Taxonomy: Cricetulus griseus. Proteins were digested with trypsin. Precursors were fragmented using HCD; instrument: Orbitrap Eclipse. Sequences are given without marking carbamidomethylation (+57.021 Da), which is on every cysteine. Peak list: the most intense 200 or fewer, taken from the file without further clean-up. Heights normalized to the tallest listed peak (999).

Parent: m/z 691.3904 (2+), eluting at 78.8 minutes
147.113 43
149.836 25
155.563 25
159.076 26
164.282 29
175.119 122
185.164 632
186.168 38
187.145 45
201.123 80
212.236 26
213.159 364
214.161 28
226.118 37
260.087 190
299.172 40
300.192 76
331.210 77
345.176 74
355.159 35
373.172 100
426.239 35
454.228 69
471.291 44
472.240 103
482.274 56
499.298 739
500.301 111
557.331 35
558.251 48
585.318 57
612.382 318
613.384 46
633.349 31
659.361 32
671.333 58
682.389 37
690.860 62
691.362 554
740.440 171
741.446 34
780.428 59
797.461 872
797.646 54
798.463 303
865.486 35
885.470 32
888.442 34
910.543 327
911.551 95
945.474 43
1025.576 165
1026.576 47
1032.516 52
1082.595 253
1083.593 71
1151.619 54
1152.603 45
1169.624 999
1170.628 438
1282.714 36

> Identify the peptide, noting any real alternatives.
1) VLSGDLGQLPAGVR (99%)

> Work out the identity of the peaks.
175.119 = y1 | 331.210 = y3 | 499.298 = y5 | 612.382 = y6 | 740.440 = y7 | 797.461 = y8 | 910.543 = y9 | 1025.576 = y10 | 1082.595 = y11 | 1169.624 = y12 | 1282.714 = y13 | 213.159 = b2 | 300.192 = b3 | 472.240 = b5 | 585.318 = b6 | 482.274 = y5-NH3 | 780.428 = y8-NH3 | 1151.619 = y12-H2O | 1152.603 = y12-NH3 | 633.349 = y13-NH3++ | 454.228 = b5-H2O | 185.164 = a2 | 557.331 = a6 | 682.389 = precursor-H2O++ | 201.123 = internal LS | 226.118 = internal PAG | 260.087 = internal SGD | 299.172 = internal LGQ | 373.172 = internal LSGD | 186.168 = a2 13C | 214.161 = b2 13C | 500.301 = y5 13C | 613.384 = y6 13C | 741.446 = y7 13C | 798.463 = y8 13C | 911.551 = y9 13C | 1026.576 = y10 13C | 1083.593 = y11 13C | 1170.628 = y12 13C

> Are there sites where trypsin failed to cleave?
No.

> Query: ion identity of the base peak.
You are looking at y12 at m/z 1169.624, which corresponds to the last 12 residues (SGDLGQLPAGVR), charge 1+.

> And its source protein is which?
Phosphoenolpyruvate carboxykinase [GTP], mitochondrial (A0A8C2QNK4), residues 59 to 72; the same sequence is also encoded elsewhere (other genes: 1).